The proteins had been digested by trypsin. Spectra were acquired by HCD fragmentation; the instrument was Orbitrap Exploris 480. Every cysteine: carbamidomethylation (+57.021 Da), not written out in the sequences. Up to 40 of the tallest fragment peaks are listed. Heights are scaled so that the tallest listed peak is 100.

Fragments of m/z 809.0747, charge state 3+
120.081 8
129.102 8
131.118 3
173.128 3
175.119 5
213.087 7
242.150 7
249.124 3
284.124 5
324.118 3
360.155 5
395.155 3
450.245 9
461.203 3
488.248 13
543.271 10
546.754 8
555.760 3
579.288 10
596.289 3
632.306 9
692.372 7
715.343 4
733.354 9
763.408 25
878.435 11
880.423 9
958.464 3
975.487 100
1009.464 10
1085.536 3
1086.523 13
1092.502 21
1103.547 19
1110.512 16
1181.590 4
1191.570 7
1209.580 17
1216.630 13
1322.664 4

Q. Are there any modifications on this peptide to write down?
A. No, none.

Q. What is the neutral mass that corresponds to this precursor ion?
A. Computed: 2424.202 Da. Method: (m/z − 1.00728) × 3.

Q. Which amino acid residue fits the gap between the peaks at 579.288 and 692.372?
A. The gap equals 113.084 and corresponds to leucine or isoleucine (L/I), which has a residue mass of 113.084.

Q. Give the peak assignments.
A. 175.119 y1 | 450.245 y3 | 579.288 y4 | 692.372 y5 | 763.408 y6 | 878.435 y7 | 975.487 y8 | 488.248 y8++ | 1103.547 y9 | 1216.630 y10 | 632.306 b6 | 733.354 b7 | 880.423 b8 | 1009.464 b9 | 1110.512 b10 | 555.760 b10++ | 1209.580 b11 | 1322.664 b12 | 958.464 y8-NH3 | 1085.536 y9-H2O | 1086.523 y9-NH3 | 543.271 y9-H2O++ | 715.343 b7-H2O | 1092.502 b10-H2O | 546.754 b10-H2O++ | 1191.570 b11-H2O | 596.289 b11-H2O++ | 1181.590 a11 | 213.087 internal PD | 242.150 internal IQ | 249.124 internal TF | 284.124 internal PDA | 120.081 Imm-F

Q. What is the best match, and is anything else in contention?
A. KMGDTVTFETVIQPDALEFQR [firm, 99%]